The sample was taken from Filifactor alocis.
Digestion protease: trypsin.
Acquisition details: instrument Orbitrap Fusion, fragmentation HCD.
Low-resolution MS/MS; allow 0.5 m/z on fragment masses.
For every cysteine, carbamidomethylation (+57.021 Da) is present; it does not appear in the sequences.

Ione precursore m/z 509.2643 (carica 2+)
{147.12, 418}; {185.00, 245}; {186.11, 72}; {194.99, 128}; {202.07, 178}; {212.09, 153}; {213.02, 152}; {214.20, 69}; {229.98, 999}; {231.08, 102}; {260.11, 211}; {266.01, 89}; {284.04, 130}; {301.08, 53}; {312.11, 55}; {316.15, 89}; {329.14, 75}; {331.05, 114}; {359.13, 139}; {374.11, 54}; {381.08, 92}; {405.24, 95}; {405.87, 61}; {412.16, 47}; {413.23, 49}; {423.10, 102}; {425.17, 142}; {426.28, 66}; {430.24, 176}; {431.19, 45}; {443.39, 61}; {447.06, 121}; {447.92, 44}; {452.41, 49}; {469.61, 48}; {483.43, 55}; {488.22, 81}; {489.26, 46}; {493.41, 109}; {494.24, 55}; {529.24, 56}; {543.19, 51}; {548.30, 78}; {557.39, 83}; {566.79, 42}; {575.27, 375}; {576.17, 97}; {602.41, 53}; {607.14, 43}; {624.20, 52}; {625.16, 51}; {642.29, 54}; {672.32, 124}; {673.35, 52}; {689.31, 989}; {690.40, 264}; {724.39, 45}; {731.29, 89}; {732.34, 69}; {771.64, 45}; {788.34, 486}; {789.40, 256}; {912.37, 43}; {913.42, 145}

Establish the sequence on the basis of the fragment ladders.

Charge 2+ and m/z 509.2643 put the neutral mass of the precursor at 1016.514 Da.

y-ion ladder, read starting at the C-terminus, from H2O plus a proton (19.018):
y1 147.12: +128.10 = K/Q
y2 260.11: +112.99 = L/I
y3 359.13: +99.02 = V
y4 488.22: +129.09 = E
y5 575.27: +87.05 = S
y6 689.31: +114.04 = N
y7 788.34: +99.03 = V
From: last y ion; to: whole peptide (MH+); difference: 229.18 = possibly D + N, or K/Q + T

The b series goes from the N-terminus, and its starting value is a proton (1.007):
b2 229.98: +228.97 = possibly D + N, or K/Q + T
b3 329.14: +99.16 = V

That gives <228.97>VNSEVL(K/Q); these steps do not settle the rest. Any L could be I.

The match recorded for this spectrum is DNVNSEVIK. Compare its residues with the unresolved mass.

DN accounts for the 228.97 gap (calc. 229.070).
Total: 1016.514 Da calculated, 1016.514 Da from the precursor.

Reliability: confident, 99%
Fragment matches:
147.12	y1
202.07	a2
212.09	b2-H2O
229.98	b2
260.11	y2
301.08	a3
312.11	b3-NH3
329.14	b3
359.13	y3
425.17	b4-H2O
488.22	y4
575.27	y5
576.17	y5 iso1
672.32	y6-NH3
673.35	y6-NH3 iso1
689.31	y6
690.40	y6 iso1
788.34	y7
789.40	y7 iso1